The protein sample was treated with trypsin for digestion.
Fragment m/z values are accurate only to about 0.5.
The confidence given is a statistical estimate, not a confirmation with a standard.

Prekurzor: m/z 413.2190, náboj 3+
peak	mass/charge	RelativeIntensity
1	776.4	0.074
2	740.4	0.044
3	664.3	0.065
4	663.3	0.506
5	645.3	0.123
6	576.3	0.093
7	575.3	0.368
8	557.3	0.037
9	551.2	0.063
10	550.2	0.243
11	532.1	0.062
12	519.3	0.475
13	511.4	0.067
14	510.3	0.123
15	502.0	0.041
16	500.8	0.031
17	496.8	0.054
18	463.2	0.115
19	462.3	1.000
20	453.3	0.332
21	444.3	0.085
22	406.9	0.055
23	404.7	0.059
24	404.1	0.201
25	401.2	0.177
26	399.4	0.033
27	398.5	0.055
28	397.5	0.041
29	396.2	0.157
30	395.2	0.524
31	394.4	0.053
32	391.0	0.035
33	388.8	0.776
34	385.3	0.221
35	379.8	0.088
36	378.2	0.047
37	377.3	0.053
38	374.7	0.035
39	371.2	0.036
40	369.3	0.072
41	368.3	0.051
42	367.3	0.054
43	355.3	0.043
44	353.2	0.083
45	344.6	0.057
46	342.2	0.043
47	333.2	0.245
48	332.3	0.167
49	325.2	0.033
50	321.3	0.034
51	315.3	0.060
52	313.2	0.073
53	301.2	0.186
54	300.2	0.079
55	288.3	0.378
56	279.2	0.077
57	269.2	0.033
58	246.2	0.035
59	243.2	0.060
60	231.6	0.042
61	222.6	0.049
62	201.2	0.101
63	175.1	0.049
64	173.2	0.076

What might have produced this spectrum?
* SLSDFLLESAR: almost certain

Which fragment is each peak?
a2+ = 173.2 | y1+ = 175.1 | b2+ = 201.2 | y2+ = 246.2 | y5++ or b3+ = 288.3 | b6++ = 332.3 | y3+ = 333.2 | b7-H2O++ = 379.8 | b4-H2O+ = 385.3 | b7++ = 388.8 | y4-H2O+ or b8-H2O++ = 444.3 | b8++ = 453.3 | y4+ = 462.3 | y4+ isotope = 463.2 | y9-H2O++ = 510.3 | y9++ = 519.3 | b5+ = 550.2 | b5+ isotope = 551.2 | y5+ = 575.3 | y5+ isotope = 576.3 | b6-H2O+ = 645.3 | b6+ = 663.3 | b6+ isotope = 664.3 | b7+ = 776.4